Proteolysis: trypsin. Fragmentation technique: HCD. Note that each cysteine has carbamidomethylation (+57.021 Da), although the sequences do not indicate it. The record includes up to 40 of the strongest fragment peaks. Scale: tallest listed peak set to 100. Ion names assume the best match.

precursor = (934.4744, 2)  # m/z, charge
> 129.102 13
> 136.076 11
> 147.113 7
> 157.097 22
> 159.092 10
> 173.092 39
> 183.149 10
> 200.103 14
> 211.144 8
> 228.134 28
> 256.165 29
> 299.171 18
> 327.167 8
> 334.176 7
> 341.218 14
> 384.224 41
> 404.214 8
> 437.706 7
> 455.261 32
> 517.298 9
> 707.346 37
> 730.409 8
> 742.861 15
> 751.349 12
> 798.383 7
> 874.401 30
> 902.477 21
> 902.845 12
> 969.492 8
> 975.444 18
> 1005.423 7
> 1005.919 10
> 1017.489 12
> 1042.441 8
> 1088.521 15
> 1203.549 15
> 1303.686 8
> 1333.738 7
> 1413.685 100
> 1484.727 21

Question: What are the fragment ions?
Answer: 1413.685 (y13), 384.224 (b3), 707.346 (y13^2), 455.261 (b4), 256.165 (b2), 228.134 (int. VQ), 157.097 (b1), 1484.727 (y14), 299.171 (int. VQA), 1088.521 (y10), 742.861 (y14^2), 1203.549 (y11), 200.103 (int. QA), 341.218 (int. VLQ), 129.102 (a1), 1017.489 (y9), 183.149 (int. PL-CO), 517.298 (y4), 211.144 (int. PL), 404.214 (y3), 730.409 (y6), 798.383 (y15-NH3^2), 147.113 (y1)

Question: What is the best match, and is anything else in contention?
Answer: [+43.0058]-LVQAPLDADGDNVLQEK
Certainty: almost certain, 99%

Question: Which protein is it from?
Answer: Kinesin-like protein KIF23 (KIF23, Q02241), residues 309 to 325.

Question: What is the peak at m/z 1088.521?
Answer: m/z 1088.521 is due to y10, that is, the last 10 residues (ADGDNVLQEK), charge 1+.

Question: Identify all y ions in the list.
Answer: y1, y3, y4, y6, y9, y10, y11, y13 and y14.